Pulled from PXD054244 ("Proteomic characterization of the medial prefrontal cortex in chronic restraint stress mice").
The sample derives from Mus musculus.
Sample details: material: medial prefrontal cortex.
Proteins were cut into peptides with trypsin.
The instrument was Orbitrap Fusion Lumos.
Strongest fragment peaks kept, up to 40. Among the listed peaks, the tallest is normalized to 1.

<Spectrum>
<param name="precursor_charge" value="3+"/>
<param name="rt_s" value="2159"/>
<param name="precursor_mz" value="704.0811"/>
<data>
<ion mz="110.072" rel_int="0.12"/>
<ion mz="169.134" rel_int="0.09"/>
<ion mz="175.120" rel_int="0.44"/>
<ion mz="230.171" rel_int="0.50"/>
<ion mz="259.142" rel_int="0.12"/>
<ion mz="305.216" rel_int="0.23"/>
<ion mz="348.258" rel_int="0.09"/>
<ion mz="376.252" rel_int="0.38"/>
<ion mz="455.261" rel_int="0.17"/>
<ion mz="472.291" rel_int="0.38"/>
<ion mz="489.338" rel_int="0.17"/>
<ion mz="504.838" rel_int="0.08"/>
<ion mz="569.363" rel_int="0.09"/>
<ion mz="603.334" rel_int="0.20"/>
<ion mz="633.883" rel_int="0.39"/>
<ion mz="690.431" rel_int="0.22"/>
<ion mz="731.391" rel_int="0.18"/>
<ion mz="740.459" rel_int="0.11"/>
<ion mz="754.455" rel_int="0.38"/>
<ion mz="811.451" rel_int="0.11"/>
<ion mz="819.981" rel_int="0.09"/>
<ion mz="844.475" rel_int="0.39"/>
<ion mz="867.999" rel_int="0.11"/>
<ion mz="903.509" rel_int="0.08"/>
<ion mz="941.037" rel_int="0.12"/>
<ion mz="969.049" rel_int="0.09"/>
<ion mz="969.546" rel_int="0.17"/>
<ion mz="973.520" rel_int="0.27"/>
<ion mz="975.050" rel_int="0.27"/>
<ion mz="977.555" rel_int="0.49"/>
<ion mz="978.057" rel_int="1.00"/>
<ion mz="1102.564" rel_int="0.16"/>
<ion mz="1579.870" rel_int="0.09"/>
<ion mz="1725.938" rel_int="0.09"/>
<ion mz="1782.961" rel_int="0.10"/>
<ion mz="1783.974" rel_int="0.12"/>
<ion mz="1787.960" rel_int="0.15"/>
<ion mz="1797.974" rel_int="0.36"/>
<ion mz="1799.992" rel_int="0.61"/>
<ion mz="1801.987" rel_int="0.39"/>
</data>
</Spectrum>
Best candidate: [TMTpro]-ALSK[TMTpro]EELQMPVTR
ID confidence: almost certain, 99%
Modified residues: a TMTpro tag on the N-terminus and a TMTpro tag on K4
Mass error: +4.8 ppm
Explained intensity: 48%
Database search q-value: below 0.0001
Protein match: Katanin p60 ATPase-containing subunit A-like 1 (Katnal1, Q8K0T4)
Residues: 444-456
Annotation:
| m/z | ion |
|---|---|
| 175.120 | y1 |
| 472.291 | y4 |
| 603.334 | y5 |
| 731.391 | y6 |
| 844.475 | y7 |
| 973.520 | y8 |
| 1102.564 | y9 |
| 811.451 | y11^2+ |
| 867.999 | y12^2+ |
| 376.252 | b1 |
| 489.338 | b2 |
| 504.838 | b4^2+ |
| 569.363 | b5^2+ |
| 633.883 | b6^2+ |
| 690.431 | b7^2+ |
| 754.455 | b8^2+ |
| 819.981 | b9^2+ |
| 259.142 | y2-NH3 |
| 455.261 | y4-NH3 |
| 348.258 | a1 |
| 305.216 | cleaved tag |